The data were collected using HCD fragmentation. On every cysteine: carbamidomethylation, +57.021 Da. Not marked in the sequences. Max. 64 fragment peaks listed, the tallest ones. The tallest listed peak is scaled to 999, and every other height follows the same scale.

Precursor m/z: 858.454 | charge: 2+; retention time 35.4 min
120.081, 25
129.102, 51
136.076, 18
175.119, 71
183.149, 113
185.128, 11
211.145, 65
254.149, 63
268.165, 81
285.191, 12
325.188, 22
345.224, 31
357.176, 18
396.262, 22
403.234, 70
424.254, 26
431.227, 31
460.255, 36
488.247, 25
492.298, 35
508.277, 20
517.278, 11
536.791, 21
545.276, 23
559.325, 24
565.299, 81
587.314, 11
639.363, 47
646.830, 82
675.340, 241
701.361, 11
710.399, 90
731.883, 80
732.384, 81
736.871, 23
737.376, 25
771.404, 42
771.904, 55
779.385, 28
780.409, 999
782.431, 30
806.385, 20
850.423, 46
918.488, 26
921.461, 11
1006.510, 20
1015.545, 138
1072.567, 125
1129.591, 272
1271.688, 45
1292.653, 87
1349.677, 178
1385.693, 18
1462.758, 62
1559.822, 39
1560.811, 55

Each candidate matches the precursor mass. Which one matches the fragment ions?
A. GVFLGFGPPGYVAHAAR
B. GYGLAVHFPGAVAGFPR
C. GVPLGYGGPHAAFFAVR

The answer is GVPLGYGGPHAAFFAVR, option C. Matches (b and y ions) = 4 for A, 2 for B and 26 for C.

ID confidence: 0.99
Explained peaks: 120.08 = imm(F); 129.10 = a2; 136.08 = imm(Y); 175.12 = y1; 183.15 = int. PL-CO; 211.15 = int. PL; 254.15 = b3; 268.17 = int. PLG; 345.22 = y3; 396.26 = a5; 424.25 = b5; 431.23 = int. PLGY; 488.25 = int. PLGYG; 492.30 = y4; 508.28 = y9²⁺; 536.79 = y10²⁺; 545.28 = int. PLGYGG; 559.33 = a6; 565.30 = y11²⁺; 587.31 = b6; 639.36 = y5; 646.83 = y12²⁺; 675.34 = y13²⁺; 701.36 = b8; 710.40 = y6; 731.88 = y14²⁺; 732.38 = y14²⁺ isotope; 771.40 = b16²⁺; 771.90 = y15-NH3²⁺; 780.41 = y15²⁺; 918.49 = y8; 1006.51 = b11; 1015.55 = y9; 1072.57 = y10; 1129.59 = y11; 1292.65 = y12; 1349.68 = y13; 1462.76 = y14; 1559.82 = y15